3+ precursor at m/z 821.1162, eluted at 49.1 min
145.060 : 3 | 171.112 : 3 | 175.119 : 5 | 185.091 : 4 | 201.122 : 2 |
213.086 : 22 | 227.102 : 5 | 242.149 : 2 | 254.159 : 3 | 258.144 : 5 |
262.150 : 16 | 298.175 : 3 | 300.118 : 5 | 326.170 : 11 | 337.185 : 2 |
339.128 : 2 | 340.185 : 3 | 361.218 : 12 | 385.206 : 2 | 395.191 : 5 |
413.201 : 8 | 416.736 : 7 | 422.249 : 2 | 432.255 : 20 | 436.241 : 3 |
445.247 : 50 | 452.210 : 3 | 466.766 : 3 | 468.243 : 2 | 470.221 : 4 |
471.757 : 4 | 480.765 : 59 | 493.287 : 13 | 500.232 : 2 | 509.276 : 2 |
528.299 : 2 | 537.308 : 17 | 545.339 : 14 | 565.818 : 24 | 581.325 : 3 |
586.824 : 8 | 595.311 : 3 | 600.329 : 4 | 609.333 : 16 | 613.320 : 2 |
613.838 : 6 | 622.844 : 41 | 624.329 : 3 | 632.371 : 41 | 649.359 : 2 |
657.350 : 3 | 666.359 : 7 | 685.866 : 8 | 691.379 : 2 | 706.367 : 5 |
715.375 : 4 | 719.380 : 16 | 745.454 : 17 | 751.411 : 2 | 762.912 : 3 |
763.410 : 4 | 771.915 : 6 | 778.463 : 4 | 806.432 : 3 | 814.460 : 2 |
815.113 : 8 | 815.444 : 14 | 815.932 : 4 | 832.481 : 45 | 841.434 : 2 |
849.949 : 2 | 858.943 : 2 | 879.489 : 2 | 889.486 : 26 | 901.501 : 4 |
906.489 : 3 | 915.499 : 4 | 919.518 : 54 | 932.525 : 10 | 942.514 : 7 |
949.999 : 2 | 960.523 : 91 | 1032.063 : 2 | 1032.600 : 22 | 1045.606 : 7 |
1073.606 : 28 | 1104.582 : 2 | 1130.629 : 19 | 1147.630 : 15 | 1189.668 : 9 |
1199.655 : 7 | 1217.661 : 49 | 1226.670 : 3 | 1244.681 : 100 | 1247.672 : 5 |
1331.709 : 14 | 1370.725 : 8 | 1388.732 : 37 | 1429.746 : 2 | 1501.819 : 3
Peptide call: RPPAAPELGALGSPDLSSLSLAVSR
Estimated confidence: secure
PTMs: none
Error: -2.8 ppm
Matched intensity: 91%
Stretches of unproven order: R1-P2, P3-A4, P6-E7
Assignments:
- 145.060: internal-GS
- 171.112: internal-LG
- 175.119: y1
- 185.091: internal-SP
- 201.122: internal-LS
- 213.086: internal-PD
- 227.102: internal-PE
- 242.149: internal-LGA
- 254.159: b2
- 258.144: internal-LGS
- 262.150: y2
- 300.118: internal-SPD
- 326.170: internal-PDL
- 337.185: internal-PPAA
- 340.185: internal-PEL
- 361.218: y3
- 413.201: internal-SPDL
- 416.736: b8^2
- 422.249: b4
- 432.255: y4
- 436.241: b9-H2O^2
- 445.247: b9^2
- 468.243: internal-PELGA
- 471.757: b10-H2O^2
- 480.765: b10^2
- 493.287: b5
- 500.232: internal-PDLSS
- 528.299: b11-H2O^2
- 537.308: b11^2
- 545.339: y5
- 565.818: b12^2
- 581.325: internal-PELGAL
- 600.329: b13-H2O^2
- 609.333: b13^2
- 613.320: internal-PDLSSL
- 613.838: y12-H2O^2
- 622.844: y12^2
- 632.371: y6
- 657.350: y13-H2O^2
- 666.359: y13^2
- 685.866: y14-H2O^2
- 706.367: b15-H2O^2
- 715.375: b15^2
- 719.380: b7
- 745.454: y7
- 751.411: y15^2
- 762.912: b16-H2O^2
- 763.410: b16-H2O^2 13C
- 771.915: b16^2
- 806.432: b17-H2O^2
- 814.460: b8-H2O
- 815.113: precursor-H2O^3
- 815.444: precursor-H2O^3 13C
- 849.949: b18-H2O^2
- 858.943: b18^2
- 889.486: b9
- 901.501: y9-H2O
- 906.489: b19-H2O^2
- 919.518: y9
- 932.525: a10
- 942.514: b10-H2O
- 949.999: b20-H2O^2
- 960.523: b10
- 1032.600: y10
- 1045.606: a11
- 1073.606: b11
- 1130.629: b12
- 1147.630: y11
- 1189.668: a13
- 1199.655: b13-H2O
- 1217.661: b13
- 1226.670: y12-H2O
- 1244.681: y12
- 1331.709: y13
- 1370.725: y14-H2O
- 1388.732: y14
- 1429.746: b15
- 1501.819: y15

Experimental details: Sample: Homo sapiens. Fragmentation = HCD.